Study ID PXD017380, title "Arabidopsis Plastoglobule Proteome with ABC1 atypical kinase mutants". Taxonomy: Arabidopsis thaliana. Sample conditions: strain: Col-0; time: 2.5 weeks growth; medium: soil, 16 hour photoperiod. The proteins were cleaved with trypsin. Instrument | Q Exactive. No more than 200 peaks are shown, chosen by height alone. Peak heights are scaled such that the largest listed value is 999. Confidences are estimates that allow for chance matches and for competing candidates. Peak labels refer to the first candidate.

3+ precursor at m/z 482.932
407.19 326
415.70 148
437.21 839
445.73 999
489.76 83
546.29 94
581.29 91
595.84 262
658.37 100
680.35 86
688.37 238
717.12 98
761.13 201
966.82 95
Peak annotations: 489.76 y8++; 546.29 y9++; 595.84 y10++; 688.37 y12++; 445.73 y7-NH3++
Proposed peptide: AGQVLANRPDIIR with an aluminium ion in place of three protons (+23.958 Da); the site is not settled
Reliability: about even
Could also be: none
Observed mass: 1445.774 Da